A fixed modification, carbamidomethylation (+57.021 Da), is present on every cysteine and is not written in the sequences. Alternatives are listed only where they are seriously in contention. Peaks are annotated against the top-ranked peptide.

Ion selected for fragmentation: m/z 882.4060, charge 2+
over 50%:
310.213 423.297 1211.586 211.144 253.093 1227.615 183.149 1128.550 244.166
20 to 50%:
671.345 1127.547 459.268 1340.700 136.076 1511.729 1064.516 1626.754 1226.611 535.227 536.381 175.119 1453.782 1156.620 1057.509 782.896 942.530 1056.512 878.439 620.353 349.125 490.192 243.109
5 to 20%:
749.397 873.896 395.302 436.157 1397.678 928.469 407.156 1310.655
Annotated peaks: 1211.586 y9, 253.093 b2, 1511.729 y12, 1064.516 y8, 1626.754 y13, 535.227 b5-H2O, 175.119 y1, 878.439 y7, 620.353 y5, 349.125 b3-H2O, 749.397 y6, 873.896 prec-NH3^2, 436.157 b4-H2O, 1397.678 y11, 1310.655 y10
Proposed sequence: HDNSVFWEEGQFLR
Reliability: fairly high
Chemical formula: C80H110N22O24
Matched intensity: 32%
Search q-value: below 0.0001
Protein match: 5'-nucleotidase family protein (MXAN_2661, Q1D8Z3)
Taxon: Myxococcus xanthus
Neutral mass: 1762.797 Da
Order not fixed by the main ion series: G10-L13
Probably mixed in: PIVLIVAEQQPDGNLR (2+, m/z 881.50): 211.144 b2, 310.213 b3, 423.297 b4, 459.268 y4, 536.381 b5, 671.345 y6, 1056.512 y9, 1127.547 y10, 1226.611 y11

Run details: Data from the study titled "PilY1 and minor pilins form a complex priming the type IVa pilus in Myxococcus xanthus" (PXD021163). Sampled organism(s): Myxococcus xanthus DK 1622. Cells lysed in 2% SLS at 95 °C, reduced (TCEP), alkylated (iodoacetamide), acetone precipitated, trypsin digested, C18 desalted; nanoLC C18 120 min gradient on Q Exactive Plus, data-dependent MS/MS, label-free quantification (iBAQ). Sample conditions: strain: DK1622 derivative. Protein cleavage by trypsin.